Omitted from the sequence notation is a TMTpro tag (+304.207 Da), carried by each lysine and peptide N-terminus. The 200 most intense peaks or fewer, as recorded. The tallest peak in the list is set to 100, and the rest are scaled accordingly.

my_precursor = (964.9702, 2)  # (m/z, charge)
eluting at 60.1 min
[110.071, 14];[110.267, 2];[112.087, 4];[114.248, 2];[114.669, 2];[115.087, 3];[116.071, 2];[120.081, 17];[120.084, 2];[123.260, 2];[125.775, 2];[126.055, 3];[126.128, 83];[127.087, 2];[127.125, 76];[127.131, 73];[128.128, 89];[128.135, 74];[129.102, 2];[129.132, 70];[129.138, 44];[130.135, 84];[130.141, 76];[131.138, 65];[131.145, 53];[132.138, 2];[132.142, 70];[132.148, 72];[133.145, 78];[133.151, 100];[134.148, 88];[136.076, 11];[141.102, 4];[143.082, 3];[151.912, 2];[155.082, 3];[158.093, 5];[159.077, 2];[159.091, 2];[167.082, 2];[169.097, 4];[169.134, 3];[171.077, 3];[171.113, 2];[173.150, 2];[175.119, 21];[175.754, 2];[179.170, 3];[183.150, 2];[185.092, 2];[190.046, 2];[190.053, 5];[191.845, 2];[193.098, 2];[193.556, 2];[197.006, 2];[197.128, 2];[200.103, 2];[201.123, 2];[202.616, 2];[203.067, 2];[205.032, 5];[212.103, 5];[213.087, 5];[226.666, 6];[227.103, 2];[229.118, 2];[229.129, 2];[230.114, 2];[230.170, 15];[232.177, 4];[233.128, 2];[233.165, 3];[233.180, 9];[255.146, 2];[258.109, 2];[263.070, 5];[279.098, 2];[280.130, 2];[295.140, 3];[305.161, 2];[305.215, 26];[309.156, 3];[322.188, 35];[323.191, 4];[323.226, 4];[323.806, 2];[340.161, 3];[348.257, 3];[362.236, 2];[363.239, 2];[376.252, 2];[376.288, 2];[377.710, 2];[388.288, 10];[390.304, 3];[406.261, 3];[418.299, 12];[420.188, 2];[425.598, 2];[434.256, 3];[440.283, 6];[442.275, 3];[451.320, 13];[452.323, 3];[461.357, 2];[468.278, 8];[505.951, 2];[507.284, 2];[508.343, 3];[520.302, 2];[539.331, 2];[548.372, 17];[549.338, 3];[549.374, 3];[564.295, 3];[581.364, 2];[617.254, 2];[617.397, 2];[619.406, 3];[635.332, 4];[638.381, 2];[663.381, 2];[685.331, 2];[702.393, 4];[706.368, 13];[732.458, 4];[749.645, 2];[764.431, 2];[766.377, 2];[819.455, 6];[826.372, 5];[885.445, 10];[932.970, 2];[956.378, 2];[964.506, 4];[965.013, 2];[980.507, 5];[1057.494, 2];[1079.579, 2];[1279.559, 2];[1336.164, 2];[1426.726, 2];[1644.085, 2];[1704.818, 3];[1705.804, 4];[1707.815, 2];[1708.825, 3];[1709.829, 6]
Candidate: YLGGSM(ox)DLSTFDFR
How sure: firm
PTMs: oxidation on M6 | Mass error: -2.7 ppm | Bond coverage: 7 of 13 | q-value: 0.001 | Residues the ladder does not order: G4-D7, L8-S9, T10-D12
Identified fragments: {"112.087": "immonium R-NH3", "120.081": "immonium F", "126.128": "reporter ion", "127.125": "reporter ion", "127.131": "reporter ion", "128.128": "reporter ion", "128.135": "reporter ion", "129.132": "reporter ion", "129.138": "reporter ion", "130.135": "reporter ion", "130.141": "reporter ion", "131.138": "reporter ion", "131.145": "reporter ion", "132.138": "reporter ion", "132.142": "reporter ion", "132.148": "reporter ion", "133.145": "reporter ion", "133.151": "reporter ion", "134.148": "reporter ion", "136.076": "immonium Y", "158.093": "y1-NH3", "175.119": "y1", "305.161": "y2-NH3", "305.215": "intact tag", "322.188": "y2", "323.191": "y2 isotope", "420.188": "y3-NH3", "440.283": "a1", "468.278": "b1", "581.364": "b2", "638.381": "b3", "685.331": "y5", "764.431": "b5-H2O", "885.445": "y7", "932.970": "prec-CH4SO++", "980.507": "b7-CH4SO"}

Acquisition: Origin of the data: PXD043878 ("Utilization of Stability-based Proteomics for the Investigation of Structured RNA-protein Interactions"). Species sampled: Homo sapiens. Recorded for this sample: strain: LNCaP; material: nuclear lysate. Enzyme used for proteolysis: trypsin. Precursors were fragmented using HCD; instrument: Orbitrap Exploris 480.